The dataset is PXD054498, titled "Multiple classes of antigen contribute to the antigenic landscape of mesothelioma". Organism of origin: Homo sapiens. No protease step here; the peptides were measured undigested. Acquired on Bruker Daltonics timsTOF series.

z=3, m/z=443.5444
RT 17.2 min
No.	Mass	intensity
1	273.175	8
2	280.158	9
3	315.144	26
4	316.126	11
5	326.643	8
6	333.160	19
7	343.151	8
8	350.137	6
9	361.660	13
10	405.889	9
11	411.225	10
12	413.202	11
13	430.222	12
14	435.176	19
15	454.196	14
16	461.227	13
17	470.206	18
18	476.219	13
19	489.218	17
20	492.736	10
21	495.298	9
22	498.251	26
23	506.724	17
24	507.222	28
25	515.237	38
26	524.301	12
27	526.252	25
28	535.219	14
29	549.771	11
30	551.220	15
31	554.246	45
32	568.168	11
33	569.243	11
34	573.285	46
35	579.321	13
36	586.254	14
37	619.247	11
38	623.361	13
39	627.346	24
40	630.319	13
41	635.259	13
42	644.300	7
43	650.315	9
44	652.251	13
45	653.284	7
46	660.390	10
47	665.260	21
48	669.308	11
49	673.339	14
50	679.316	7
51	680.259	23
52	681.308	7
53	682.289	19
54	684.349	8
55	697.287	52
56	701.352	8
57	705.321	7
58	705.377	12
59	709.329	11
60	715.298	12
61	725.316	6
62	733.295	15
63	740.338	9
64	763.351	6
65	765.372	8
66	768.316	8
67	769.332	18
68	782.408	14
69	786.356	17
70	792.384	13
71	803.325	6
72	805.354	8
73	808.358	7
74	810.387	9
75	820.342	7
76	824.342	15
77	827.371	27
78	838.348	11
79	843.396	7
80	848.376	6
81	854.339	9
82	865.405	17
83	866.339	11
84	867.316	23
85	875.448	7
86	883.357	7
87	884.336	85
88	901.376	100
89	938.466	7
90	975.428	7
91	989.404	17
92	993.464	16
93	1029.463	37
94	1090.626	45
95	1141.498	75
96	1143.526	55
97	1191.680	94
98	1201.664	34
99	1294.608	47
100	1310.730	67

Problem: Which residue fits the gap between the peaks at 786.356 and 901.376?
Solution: Here the gap is 115.020, a match for aspartate (D) with its residue mass of 115.027.

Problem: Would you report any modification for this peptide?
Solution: Modifications to report: none.

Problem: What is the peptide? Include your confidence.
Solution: WIKDSQTHQW
Certainty: very high, 99%
Other possibilities: nothing close

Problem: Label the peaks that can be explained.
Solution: 901.38 = y7; 884.34 = y7-NH3; 554.25 = y4-NH3; 515.24 = y8^2+; 1029.46 = y8; 315.14 = y2-H2O; 526.25 = b4-NH3; 682.29 = y5-NH3; 333.16 = y2; 769.33 = y6-NH3; 470.21 = y3; 786.36 = y6; 506.72 = y8-NH3^2+; 454.20 = internal-SQTH; 630.32 = b5; 430.22 = b7^2+; 316.13 = y2-NH3; 411.23 = b3-NH3; 768.32 = y6-H2O; 681.31 = y5-H2O; 883.36 = y7-H2O

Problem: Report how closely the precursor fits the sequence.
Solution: Calculated m/z 443.5509 implies an error of -14.7 ppm.

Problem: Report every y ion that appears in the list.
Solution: y2, y3, y6, y7 and y8.

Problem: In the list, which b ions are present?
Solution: b5 and b7.

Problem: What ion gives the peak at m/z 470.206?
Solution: The identity of the m/z 470.206 peak is y3: the last 3 residues (HQW), charge 1+.